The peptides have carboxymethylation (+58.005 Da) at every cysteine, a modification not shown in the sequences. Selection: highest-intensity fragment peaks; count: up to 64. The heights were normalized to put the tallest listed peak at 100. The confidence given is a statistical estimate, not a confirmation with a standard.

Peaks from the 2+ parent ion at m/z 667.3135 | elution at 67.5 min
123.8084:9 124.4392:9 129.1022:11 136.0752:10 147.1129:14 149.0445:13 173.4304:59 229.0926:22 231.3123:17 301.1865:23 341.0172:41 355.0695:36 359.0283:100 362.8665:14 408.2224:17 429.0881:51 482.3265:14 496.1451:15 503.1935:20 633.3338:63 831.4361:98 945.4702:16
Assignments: y(1)-H2O 129.1022 | y(1) 147.1129 | y(4) 408.2224 | b(4) 503.1935 | y(6) 633.3338 | y(8) 831.4361 | y(9) 945.4702
Leading candidate: LCNNPTPQFGGK (0.90)
PTMs: only the fixed ones
Chemical formula: C57H88N16O19S
Theoretical neutral mass: 1332.6132 Da
Precursor mass error: -0.6 ppm
Explained intensity: 35%
Cleavages seen: 5 of 11
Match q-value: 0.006
Source protein: Thrombospondin-1 (Thbs1, P35441)
Residues: 518-529

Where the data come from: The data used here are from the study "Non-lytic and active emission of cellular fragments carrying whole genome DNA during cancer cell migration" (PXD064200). Taxon: Mus musculus. Enzyme used for proteolysis: trypsin. Mass spectrometer: Orbitrap Fusion.